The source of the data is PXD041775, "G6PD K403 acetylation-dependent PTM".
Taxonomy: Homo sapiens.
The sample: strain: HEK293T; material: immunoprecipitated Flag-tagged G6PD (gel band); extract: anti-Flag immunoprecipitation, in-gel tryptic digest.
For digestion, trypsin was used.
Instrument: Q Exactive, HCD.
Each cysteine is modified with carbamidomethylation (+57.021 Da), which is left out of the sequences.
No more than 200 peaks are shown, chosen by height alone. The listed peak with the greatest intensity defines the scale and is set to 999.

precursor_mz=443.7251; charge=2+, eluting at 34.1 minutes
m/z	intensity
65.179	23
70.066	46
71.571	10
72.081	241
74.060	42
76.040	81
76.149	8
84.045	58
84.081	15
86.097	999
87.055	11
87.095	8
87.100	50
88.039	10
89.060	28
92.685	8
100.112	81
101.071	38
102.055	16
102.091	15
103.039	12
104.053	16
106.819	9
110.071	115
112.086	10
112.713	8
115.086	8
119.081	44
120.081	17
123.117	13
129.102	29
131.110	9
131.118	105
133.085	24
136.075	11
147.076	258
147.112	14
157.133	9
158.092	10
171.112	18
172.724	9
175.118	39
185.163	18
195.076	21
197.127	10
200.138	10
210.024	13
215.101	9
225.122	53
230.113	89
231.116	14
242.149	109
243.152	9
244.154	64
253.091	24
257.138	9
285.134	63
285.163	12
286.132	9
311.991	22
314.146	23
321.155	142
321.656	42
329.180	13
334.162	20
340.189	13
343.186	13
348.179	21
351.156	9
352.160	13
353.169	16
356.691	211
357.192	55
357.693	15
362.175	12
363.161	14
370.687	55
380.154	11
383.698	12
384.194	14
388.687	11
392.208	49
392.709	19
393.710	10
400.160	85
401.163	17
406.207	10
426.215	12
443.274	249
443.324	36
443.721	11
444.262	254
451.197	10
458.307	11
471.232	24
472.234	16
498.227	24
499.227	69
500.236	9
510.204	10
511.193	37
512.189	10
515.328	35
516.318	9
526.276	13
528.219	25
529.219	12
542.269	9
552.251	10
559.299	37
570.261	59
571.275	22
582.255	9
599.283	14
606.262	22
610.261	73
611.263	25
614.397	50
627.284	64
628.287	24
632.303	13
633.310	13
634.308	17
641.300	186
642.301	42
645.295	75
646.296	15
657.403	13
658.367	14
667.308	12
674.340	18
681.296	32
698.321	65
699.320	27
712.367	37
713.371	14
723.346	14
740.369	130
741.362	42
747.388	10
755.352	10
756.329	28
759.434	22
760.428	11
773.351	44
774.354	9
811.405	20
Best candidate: LQFHDVAG
Estimated confidence: very high, 99%
Next best: none
Elemental formula: C40H59N11O12
Calculated mass: 885.4345 Da
Precursor mass error: +1.3 ppm
Intensity explained: 54%
Bond coverage: 7 of 7
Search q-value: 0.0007
Organism: Homo sapiens
Ion assignments: [(72.081, "imm. V"), (76.040, "y1"), (84.045, "imm. Q-NH3"), (86.097, "imm. L/I"), (87.100, "imm. L/I 13C"), (88.039, "imm. D"), (101.071, "imm. Q"), (110.071, "imm. H"), (120.081, "imm. F"), (147.076, "y2"), (171.112, "int(VA)"), (215.101, "int(DV)"), (225.122, "b2-NH3"), (242.149, "b2"), (243.152, "b2 13C"), (253.091, "int(HD)"), (257.138, "int(FH-CO)"), (285.134, "int(FH)"), (314.146, "y6-H2O^2+"), (321.155, "b5^2+"), (321.656, "b5^2+ 13C"), (352.160, "int(HDV)"), (362.175, "b6-NH3^2+"), (370.687, "b6^2+"), (400.160, "int(FHD)"), (401.163, "int(FHD) 13C"), (406.207, "b7^2+"), (443.721, "precursor^2+"), (498.227, "y5"), (499.227, "int(FHDV)"), (526.276, "b4"), (528.219, "int(QFHD)"), (529.219, "int(QFHD) 13C"), (627.284, "y6-H2O"), (628.287, "y6-H2O 13C"), (641.300, "b5"), (642.301, "b5 13C"), (645.295, "y6"), (646.296, "y6 13C"), (723.346, "b6-NH3"), (740.369, "b6"), (755.352, "y7-H2O"), (756.329, "y7-NH3"), (773.351, "y7"), (774.354, "y7 13C"), (811.405, "b7")]